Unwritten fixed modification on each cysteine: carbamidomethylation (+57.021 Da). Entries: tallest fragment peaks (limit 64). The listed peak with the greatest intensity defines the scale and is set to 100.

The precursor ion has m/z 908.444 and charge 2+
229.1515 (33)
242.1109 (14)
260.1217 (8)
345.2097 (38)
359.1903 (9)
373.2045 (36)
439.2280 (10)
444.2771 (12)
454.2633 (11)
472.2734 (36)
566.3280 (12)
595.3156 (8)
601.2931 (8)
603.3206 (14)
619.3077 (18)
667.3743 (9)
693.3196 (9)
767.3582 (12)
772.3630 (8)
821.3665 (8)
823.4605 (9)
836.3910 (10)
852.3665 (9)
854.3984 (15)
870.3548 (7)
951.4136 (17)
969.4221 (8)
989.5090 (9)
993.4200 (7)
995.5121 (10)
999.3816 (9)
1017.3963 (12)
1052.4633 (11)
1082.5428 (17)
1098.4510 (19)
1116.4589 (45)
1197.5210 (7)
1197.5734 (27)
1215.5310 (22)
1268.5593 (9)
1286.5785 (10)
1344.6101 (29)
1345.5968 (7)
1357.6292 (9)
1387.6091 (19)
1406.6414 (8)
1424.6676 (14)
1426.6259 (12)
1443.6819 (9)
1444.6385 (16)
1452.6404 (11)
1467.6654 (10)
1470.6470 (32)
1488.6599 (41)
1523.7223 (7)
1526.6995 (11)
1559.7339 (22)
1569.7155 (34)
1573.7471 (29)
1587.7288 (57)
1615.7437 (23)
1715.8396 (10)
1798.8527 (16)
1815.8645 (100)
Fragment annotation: 229.1515 y2+ +PI | 566.3280 y5+ +HTV | 667.3743 y6+ +T | 823.4605 y8+ +GV | 995.5121 y10+ +GD | 1082.5428 y11+ +S | 1197.5734 y12+ +D | 1344.6101 y13+ +M[Oxidation] | 1443.6819 y14+ +V | 260.1217 b3+ +TTG | 373.2045 b4+ +I | 472.2734 b5+ +V | 619.3077 b6+ +M[Oxidation] | 821.3665 b8+ +DS | 993.4200 b10+ +GD | 1387.6091 b14+ | 1488.6599 b15+ +T | 1587.7288 b16+ +V | 242.1109 b3-H2O+ | 454.2633 b5-H2O+ | 601.2931 b6-H2O+ | 1424.6676 b15-CH4SO+ | 1470.6470 b15-H2O+ | 1523.7223 b16-CH4SO+ | 1569.7155 b16-H2O+ | 345.2097 a4+ | 444.2771 a5+ | 1559.7339 a16+ | 1815.8645 precursor+ | 439.2280 int(VTHT)
Candidates, best first:
  TTGIVM[Oxidation]DSGDGVTHTVPI (very high)
Formula: C76H126N20O29S
Theoretical neutral mass: 1814.8720 Da
Share of listed intensity explained: 61%
Backbone bonds with an ion: 12 of 17
Precursor neutral mass: 1814.873 Da
Order not shown by the fragments: T1-G3, G9-D10, G11-V12, P17-I18

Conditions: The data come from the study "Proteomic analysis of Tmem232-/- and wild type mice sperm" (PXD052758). The sample was sourced from Mus musculus. Sample details: material: sperm from caudal epididymis; time: 8 weeks old; multiplexed genotypes: Tmem232 knockout and wild type. The protease used was trypsin. Instrument for these spectra: timsTOF Pro. The software merged each recognised isotope cluster into one peak at charge 1.